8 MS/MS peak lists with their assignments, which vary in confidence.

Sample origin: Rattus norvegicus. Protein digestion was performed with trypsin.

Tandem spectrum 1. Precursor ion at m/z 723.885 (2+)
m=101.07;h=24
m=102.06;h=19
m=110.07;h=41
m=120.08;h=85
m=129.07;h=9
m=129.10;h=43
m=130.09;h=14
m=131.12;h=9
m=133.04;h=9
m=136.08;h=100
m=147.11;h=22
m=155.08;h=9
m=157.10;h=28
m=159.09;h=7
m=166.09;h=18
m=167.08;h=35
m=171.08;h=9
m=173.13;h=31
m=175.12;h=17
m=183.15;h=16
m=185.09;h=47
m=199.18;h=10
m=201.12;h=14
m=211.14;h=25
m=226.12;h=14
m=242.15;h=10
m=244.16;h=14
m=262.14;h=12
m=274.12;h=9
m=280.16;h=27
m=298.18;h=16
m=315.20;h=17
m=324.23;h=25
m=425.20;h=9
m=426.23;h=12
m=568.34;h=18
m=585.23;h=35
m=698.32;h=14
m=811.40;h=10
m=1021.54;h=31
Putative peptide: PSLQPLLIC(+57.02)YDK
Certainty: 99%
Fragment annotation:
| m/z | ion |
|---|---|
| 101.07 | Q immonium |
| 129.10 | y1-H2O |
| 130.09 | y1-NH3 |
| 133.04 | C(cam) immonium |
| 136.08 | Y immonium |
| 147.11 | y1 |
| 157.10 | a2 |
| 167.08 | b2-H2O |
| 173.13 | internal-SL-CO |
| 183.15 | internal-PL-CO |
| 185.09 | b2 |
| 201.12 | internal-SL |
| 211.14 | internal-PL |
| 226.12 | internal-QP |
| 242.15 | internal-LQ |
| 262.14 | y2 |
| 274.12 | internal-IC(+57.02) |
| 280.16 | b3-H2O |
| 298.18 | b3 |
| 324.23 | internal-PLL |
| 425.20 | y3 |
| 426.23 | b4 |
| 585.23 | y4 |
| 698.32 | y5 |
| 811.40 | y6 |
| 1021.54 | y8 |

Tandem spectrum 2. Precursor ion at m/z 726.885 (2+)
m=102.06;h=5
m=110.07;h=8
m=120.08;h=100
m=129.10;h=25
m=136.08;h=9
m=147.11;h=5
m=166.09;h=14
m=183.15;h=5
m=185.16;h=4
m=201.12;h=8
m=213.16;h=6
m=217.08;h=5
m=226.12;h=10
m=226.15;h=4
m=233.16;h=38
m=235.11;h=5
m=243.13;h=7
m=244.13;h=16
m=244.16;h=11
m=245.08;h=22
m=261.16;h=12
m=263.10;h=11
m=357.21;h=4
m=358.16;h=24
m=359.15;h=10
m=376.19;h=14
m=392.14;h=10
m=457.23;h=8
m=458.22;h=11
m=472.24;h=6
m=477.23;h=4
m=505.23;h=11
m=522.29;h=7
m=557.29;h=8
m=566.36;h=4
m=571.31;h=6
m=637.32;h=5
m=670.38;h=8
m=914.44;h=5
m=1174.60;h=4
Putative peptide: LFDELVVDKDLF
Certainty: 99%
Fragment annotation:
| m/z | ion |
|---|---|
| 102.06 | E immonium |
| 120.08 | F immonium |
| 166.09 | y1 |
| 185.16 | internal-LV-CO |
| 213.16 | internal-LV |
| 217.08 | internal-DE-CO |
| 233.16 | a2 |
| 235.11 | internal-FD-CO |
| 243.13 | internal-EL |
| 244.13 | internal-DK |
| 245.08 | internal-DE |
| 261.16 | b2 |
| 263.10 | internal-FD |
| 357.21 | internal-KDL |
| 358.16 | internal-DEL |
| 359.15 | internal-DKD |
| 376.19 | b3 |
| 392.14 | internal-FDE |
| 457.23 | internal-DELV |
| 458.22 | internal-VDKD |
| 472.24 | internal-DKDL |
| 477.23 | a4 |
| 505.23 | b4 |
| 522.29 | y4 |
| 637.32 | y5 |
| 1174.60 | b10 |

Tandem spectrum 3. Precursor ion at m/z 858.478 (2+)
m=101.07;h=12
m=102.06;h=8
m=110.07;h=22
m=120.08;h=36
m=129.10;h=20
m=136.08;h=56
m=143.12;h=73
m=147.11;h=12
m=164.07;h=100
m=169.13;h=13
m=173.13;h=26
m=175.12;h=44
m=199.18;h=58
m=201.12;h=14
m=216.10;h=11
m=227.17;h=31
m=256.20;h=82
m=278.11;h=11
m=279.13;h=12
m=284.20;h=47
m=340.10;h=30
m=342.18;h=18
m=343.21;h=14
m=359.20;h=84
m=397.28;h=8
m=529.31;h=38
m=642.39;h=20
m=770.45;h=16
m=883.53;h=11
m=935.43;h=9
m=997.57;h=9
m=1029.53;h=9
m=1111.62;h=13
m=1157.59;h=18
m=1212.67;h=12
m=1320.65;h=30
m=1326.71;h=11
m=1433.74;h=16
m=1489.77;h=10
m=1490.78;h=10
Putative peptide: LIYNTNNLQLGIPSR
Certainty: 75%
Fragment annotation:
| m/z | ion |
|---|---|
| 101.07 | Q immonium |
| 136.08 | Y immonium |
| 175.12 | y1 |
| 199.18 | a2 |
| 216.10 | internal-NT |
| 227.17 | b2 |
| 278.11 | internal-YN |
| 284.20 | internal-LGI |
| 342.18 | y3-NH3 |
| 359.20 | y3 |
| 529.31 | y5 |
| 642.39 | y6 |
| 770.45 | y7 |
| 883.53 | y8 |
| 997.57 | y9 |
| 1111.62 | y10 |
| 1212.67 | y11 |
| 1326.71 | y12 |
| 1489.77 | y13 |
| 1490.78 | y13+i |

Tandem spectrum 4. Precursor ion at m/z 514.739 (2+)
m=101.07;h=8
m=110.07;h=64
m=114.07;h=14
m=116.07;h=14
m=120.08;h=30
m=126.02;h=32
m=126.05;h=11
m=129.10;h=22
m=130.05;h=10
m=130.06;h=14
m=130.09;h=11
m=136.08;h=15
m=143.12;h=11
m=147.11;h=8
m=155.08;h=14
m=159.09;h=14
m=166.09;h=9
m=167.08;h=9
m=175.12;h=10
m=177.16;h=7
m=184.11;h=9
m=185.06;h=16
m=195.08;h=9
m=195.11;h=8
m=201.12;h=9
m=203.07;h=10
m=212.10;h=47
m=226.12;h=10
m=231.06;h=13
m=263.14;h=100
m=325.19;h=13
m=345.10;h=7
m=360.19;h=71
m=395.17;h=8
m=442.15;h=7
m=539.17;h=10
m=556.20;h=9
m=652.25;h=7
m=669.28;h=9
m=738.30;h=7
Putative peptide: DDNPNLPPF
Certainty: 99%
Fragment annotation:
| m/z | ion |
|---|---|
| 120.08 | F immonium |
| 166.09 | y1 |
| 203.07 | a2 |
| 231.06 | b2 |
| 263.14 | y2 |
| 325.19 | internal-PNL |
| 345.10 | b3 |
| 360.19 | y3 |
| 442.15 | b4 |
| 539.17 | b5-NH3 |
| 556.20 | b5 |
| 652.25 | b6-NH3 |
| 669.28 | b6 |

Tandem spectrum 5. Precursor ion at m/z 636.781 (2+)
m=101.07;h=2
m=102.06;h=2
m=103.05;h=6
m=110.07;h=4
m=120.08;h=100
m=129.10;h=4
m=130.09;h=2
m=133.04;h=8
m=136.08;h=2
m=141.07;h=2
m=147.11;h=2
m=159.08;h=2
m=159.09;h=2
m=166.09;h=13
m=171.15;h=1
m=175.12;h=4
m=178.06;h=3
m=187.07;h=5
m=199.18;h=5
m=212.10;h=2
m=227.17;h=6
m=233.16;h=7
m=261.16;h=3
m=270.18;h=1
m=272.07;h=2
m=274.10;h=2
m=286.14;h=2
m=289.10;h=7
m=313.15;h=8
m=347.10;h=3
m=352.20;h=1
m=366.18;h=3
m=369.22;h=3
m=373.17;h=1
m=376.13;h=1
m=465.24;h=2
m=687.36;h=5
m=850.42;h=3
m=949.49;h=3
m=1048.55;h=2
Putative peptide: GEC(+57.02)QSEGVLFF
Certainty: 35%
Fragment annotation:
| m/z | ion |
|---|---|
| 101.07 | Q immonium |
| 102.06 | E immonium |
| 120.08 | F immonium |
| 133.04 | C(cam) immonium |
| 159.08 | a2 |
| 166.09 | y1 |
| 187.07 | b2 |
| 233.16 | internal-LF-CO |
| 261.16 | internal-LF |
| 270.18 | internal-GVL |
| 274.10 | internal-SEG |
| 286.14 | internal-EGV |
| 289.10 | internal-C(+57.02)Q |
| 313.15 | y2 |
| 347.10 | b3 |
| 373.17 | internal-SEGV |
| 376.13 | internal-C(+57.02)QS |

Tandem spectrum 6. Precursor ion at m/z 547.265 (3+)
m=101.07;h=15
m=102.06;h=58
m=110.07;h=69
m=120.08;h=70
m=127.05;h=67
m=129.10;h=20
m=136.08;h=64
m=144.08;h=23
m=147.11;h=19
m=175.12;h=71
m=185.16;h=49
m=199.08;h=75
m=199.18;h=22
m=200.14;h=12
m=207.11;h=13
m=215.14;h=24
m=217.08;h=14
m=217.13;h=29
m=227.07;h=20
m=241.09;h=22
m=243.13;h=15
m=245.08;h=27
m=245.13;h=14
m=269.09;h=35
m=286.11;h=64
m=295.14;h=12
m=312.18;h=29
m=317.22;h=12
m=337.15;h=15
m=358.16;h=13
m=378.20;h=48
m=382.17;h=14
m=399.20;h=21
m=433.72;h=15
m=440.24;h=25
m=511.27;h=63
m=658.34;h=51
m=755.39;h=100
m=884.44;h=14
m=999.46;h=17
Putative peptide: (+57.02)-NNLLEDEPFAQHR
Certainty: 70%
Fragment annotation:
| m/z | ion |
|---|---|
| 101.07 | Q immonium |
| 102.06 | E immonium |
| 110.07 | H immonium |
| 120.08 | F immonium |
| 144.08 | a1 |
| 175.12 | y1 |
| 215.14 | internal-LE-CO |
| 217.08 | internal-ED-CO |
| 217.13 | internal-PF-CO |
| 227.07 | internal-ED-H2O |
| 243.13 | internal-LE |
| 245.08 | internal-ED |
| 245.13 | internal-PF |
| 269.09 | b2-NH3 |
| 286.11 | b2 |
| 312.18 | y2 |
| 358.16 | internal-LED |
| 378.20 | y6²⁺ |
| 382.17 | b3-NH3 |
| 399.20 | b3 |
| 433.72 | y7-H2O²⁺ |
| 440.24 | y3 |
| 511.27 | y4 |
| 658.34 | y5 |
| 755.39 | y6 |
| 884.44 | y7 |
| 999.46 | y8 |

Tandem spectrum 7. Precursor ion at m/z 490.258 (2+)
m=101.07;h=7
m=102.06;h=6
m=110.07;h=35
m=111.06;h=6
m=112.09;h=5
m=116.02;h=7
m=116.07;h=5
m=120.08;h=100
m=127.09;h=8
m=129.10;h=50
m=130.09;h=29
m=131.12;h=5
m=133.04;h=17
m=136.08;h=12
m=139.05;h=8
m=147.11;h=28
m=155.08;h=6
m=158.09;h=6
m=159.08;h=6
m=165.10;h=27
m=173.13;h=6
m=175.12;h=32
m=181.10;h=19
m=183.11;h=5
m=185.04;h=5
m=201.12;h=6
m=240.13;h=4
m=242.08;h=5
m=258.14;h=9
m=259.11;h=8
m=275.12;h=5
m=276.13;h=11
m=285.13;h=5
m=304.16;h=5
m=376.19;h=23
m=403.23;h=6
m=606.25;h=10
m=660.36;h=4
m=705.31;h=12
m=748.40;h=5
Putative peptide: unidentified

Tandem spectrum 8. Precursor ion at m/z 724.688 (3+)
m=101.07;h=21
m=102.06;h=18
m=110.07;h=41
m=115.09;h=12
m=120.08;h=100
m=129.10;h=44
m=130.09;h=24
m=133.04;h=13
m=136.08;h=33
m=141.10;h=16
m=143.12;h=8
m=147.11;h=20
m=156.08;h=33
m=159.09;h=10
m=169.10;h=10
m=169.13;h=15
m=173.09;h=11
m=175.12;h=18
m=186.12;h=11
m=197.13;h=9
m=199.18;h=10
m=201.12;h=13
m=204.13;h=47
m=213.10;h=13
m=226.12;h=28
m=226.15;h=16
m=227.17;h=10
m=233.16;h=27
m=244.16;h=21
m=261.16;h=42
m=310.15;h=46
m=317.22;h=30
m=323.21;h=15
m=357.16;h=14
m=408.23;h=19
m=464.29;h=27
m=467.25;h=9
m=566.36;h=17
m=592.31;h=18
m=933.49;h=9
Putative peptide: DNSDRPPLQEGALPQMLPGH
Certainty: 25%
Fragment annotation:
| m/z | ion |
|---|---|
| 101.07 | Q immonium |
| 102.06 | E immonium |
| 110.07 | H immonium |
| 156.08 | y1 |
| 213.10 | y2 |
| 310.15 | y3 |